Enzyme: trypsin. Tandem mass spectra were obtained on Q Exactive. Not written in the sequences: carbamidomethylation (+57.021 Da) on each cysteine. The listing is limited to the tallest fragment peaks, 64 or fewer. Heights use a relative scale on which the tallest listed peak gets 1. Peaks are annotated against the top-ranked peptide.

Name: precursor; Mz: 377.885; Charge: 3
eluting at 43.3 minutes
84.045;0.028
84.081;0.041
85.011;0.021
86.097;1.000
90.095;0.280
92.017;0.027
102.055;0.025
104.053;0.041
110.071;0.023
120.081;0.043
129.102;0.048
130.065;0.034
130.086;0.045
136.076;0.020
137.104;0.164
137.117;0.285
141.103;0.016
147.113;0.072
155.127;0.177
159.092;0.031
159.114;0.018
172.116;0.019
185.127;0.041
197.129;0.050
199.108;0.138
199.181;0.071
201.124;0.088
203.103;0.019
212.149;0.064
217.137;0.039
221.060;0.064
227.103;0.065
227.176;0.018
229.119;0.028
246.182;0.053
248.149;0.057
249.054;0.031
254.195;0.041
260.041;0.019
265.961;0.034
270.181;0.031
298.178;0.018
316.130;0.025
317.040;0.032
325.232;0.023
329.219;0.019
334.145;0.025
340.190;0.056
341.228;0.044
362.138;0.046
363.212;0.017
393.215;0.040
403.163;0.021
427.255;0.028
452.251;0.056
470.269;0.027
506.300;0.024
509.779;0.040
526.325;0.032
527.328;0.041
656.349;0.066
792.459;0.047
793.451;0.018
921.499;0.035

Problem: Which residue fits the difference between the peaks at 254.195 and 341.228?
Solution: Observed difference: 87.033. Matching residue: serine (S). Residue mass: 87.032.

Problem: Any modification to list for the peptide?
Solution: Yes, the peptide is modified: a heavy SILAC label on K4 and a heavy SILAC label on K9.

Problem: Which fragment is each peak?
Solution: 155.127 (y1+ +K(+8)), 254.195 (y2+ +V), 341.228 (y3+ +S), 470.269 (y4+ +E), 656.349 (y5+ +W), 792.459 (y6+ +K(+8)), 921.499 (y7+ +E), 509.779 (y8++ +P), 340.190 (b3+ +LPE), 137.117 (y1-H2O+), 363.212 (int(PEK(+8))), 403.163 (int(WES)), 84.045 (E-H2O immonium), 86.097 (L/I immonium), 102.055 (E immonium), 159.092 (W immonium)

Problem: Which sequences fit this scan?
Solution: LPEK(+8)WESVK(+8) (very high, 99%)

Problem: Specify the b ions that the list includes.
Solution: b3.

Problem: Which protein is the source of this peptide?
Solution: Ribosomal L1 domain-containing protein 1 (RSL1D1, O76021), residues 241 to 249.